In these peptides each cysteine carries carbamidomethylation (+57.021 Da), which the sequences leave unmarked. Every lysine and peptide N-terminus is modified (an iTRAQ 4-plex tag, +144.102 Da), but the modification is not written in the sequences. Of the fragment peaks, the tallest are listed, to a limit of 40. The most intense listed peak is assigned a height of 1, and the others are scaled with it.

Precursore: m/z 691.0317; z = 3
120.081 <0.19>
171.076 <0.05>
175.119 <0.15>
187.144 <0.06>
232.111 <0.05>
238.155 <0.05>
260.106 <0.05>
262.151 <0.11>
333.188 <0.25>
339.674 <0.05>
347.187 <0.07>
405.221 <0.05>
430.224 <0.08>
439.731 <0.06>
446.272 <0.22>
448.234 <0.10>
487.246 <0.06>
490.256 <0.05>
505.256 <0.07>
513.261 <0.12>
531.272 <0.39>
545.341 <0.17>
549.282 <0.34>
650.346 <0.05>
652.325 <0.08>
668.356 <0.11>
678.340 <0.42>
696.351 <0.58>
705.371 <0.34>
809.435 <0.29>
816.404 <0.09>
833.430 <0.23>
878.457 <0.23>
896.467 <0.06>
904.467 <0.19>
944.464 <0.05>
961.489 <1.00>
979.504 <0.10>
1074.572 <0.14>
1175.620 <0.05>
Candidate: AMTTFLSTLGAQCVIASR [confident]
Molecular formula: C86[13C]3H151N24[15N]O27S2 | Calculated mass: 2070.0724 Da | Mass error: +0.4 ppm | Protein: 2,4-dienoyl-CoA reductase [(3E)-enoyl-CoA-producing], mitochondrial (Decr1, Q9CQ62) | Residues: 74-91 | Residues whose order the peaks leave open: A1-M2
Assigned peaks:
120.081 <0.19> [imm F]
171.076 <0.05> [none]
175.119 <0.15> [y1]
187.144 <0.06> [none]
232.111 <0.05> [CV-CO internal]
238.155 <0.05> [none]
260.106 <0.05> [CV internal]
262.151 <0.11> [y2]
333.188 <0.25> [y3]
339.674 <0.05> [none]
347.187 <0.07> [b2]
405.221 <0.05> [none]
430.224 <0.08> [b3-H2O]
439.731 <0.06> [none]
446.272 <0.22> [y4]
448.234 <0.10> [b3]
487.246 <0.06> [none]
490.256 <0.05> [none]
505.256 <0.07> [none]
513.261 <0.12> [none]
531.272 <0.39> [b4-H2O]
545.341 <0.17> [y5]
549.282 <0.34> [b4]
650.346 <0.05> [none]
652.325 <0.08> [none]
668.356 <0.11> [a5]
678.340 <0.42> [b5-H2O]
696.351 <0.58> [b5]
705.371 <0.34> [y6]
809.435 <0.29> [b6]
816.404 <0.09> [y7-NH3]
833.430 <0.23> [y7]
878.457 <0.23> [b7-H2O]
896.467 <0.06> [b7]
904.467 <0.19> [y8]
944.464 <0.05> [y9-NH3]
961.489 <1.00> [y9]
979.504 <0.10> [b8-H2O]
1074.572 <0.14> [y10]
1175.620 <0.05> [y11]

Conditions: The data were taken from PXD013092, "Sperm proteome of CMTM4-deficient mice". Species sampled: Mus musculus. Sample conditions: material: sperm; itraq mix: Cmtm4 knockout and wild type. For digestion, trypsin was used. Measurements were performed with Q Exactive as the instrument.